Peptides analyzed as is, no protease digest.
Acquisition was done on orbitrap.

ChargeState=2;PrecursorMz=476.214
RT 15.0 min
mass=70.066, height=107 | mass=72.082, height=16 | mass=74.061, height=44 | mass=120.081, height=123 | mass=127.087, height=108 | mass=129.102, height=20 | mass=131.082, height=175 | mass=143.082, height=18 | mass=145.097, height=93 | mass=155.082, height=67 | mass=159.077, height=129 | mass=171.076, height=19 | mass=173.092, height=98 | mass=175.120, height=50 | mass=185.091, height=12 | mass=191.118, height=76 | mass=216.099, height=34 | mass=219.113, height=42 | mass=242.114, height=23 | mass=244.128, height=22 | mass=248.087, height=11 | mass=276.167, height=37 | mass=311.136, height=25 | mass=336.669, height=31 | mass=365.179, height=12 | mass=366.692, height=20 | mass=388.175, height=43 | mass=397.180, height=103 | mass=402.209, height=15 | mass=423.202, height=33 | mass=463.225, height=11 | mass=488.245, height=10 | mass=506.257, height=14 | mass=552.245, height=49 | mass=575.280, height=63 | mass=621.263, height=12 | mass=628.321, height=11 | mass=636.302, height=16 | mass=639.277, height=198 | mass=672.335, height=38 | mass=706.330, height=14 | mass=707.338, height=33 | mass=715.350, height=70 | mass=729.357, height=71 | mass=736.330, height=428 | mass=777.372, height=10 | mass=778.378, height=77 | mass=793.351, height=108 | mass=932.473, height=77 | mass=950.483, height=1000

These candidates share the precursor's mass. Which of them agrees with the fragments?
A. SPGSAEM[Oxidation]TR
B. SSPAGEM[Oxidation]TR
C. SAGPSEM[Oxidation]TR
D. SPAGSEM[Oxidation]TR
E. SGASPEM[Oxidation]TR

It's C: SAGPSEM[Oxidation]TR. Compare the matched b and y ions: 6 for A, 4 for B, 10 for C, 6 for D and 6 for E.

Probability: 0.99
Fragment matches: y(1) 175.12; y(2) 276.17; y(3) 423.20; y(4) 552.25; y(5) 639.28; y(6) 736.33; y(7) 793.35; y(7)(2+) 397.18; b(2) 159.08; b(3) 216.10; y(4)-CH4SO 488.25; y(5)-CH4SO 575.28; y(5)-H2O 621.26; y(5)-H2O(2+) 311.14; y(6)-CH4SO 672.34; y(7)-CH4SO 729.36; y(7)-CH4SO(2+) 365.18; y(7)-H2O(2+) 388.18; a(2) 131.08; GPS internal 242.11; imm. P 70.07; imm. T 74.06